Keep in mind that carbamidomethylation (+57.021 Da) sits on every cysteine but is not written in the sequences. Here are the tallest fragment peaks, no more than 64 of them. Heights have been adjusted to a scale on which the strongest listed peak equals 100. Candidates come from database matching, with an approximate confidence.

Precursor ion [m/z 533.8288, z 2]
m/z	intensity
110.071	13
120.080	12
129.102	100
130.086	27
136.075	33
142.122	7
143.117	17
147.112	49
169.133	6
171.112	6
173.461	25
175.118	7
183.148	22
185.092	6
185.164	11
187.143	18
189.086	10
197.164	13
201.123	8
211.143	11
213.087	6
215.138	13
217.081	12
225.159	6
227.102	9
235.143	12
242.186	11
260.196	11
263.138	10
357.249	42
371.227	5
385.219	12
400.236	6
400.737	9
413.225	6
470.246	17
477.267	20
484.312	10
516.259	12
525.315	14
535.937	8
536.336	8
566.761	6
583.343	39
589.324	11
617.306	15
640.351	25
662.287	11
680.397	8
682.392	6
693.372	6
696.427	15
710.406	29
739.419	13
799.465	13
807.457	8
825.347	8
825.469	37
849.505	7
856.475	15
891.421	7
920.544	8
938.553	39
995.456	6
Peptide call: KLELPEPIK [very strong]
PTMs: none
Formula: C50H87N11O14
Monoisotopic mass: 1065.6434 Da
Precursor mass error: -0.3 ppm
Backbone bonds with an ion: 7 of 8
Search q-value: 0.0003
Observed mass: 1065.643 Da
Annotated peaks:
- 147.11: y1
- 260.20: y2
- 357.25: y3
- 583.34: y5
- 696.43: y6
- 825.47: y7
- 938.55: y8
- 242.19: b2
- 371.23: b3
- 484.31: b4
- 710.41: b6
- 807.46: b7
- 920.54: b8
- 129.10: y1-18
- 130.09: y1-17
- 225.16: b2-17
- 525.32: parent-17(2+)

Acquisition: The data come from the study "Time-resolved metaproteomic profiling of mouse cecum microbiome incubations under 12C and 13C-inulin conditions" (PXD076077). The protein sample was treated with trypsin for digestion. Fragmentation: HCD; instrument: Orbitrap Fusion.